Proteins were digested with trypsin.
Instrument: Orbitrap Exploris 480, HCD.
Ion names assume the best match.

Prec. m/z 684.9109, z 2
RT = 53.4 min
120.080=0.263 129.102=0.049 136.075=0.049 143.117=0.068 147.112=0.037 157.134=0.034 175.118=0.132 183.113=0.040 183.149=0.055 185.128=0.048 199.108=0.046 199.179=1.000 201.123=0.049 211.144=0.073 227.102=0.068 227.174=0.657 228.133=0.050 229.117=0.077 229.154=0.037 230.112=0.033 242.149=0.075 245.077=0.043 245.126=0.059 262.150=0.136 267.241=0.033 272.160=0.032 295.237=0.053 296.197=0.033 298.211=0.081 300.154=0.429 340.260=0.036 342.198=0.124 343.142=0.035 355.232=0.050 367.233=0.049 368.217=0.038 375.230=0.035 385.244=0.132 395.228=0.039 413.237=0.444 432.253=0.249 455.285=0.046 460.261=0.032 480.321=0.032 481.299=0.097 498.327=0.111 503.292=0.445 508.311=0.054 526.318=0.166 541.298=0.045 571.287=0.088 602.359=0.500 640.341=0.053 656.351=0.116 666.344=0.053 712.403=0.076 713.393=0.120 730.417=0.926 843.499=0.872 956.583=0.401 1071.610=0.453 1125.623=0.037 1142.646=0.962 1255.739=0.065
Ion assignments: 175.118 -> y1; 262.150 -> y2; 375.230 -> y3; 432.253 -> y4; 503.292 -> y5; 602.359 -> y6; 730.417 -> y7; 843.499 -> y8; 956.583 -> y9; 1071.610 -> y10; 1142.646 -> y11; 1255.739 -> y12; 227.174 -> b2; 298.211 -> b3; 413.237 -> b4; 526.318 -> b5; 245.126 -> y2-NH3; 712.403 -> y7-H2O; 713.393 -> y7-NH3; 1125.623 -> y11-NH3; 395.228 -> b4-H2O; 508.311 -> b5-H2O; 199.179 -> a2; 385.244 -> a4; 498.327 -> a5; 157.134 -> internal LA-CO; 183.113 -> internal IS-H2O; 185.128 -> internal LA; 201.123 -> internal IS; 228.133 -> internal QV; 229.117 -> internal DL; 242.149 -> internal LQ; 300.154 -> internal LAD; 342.198 -> internal DLL; 355.232 -> internal LLQ
Call: LLADLLQVAGISR
Assignment confidence: confident
Not ruled out: none close
Chemical formula: C61H109N17O18
Matched intensity: 84%
Backbone bonds with an ion: 12 of 12
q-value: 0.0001
Neutral mass: 1367.807 Da
Residues whose order the peaks leave open: none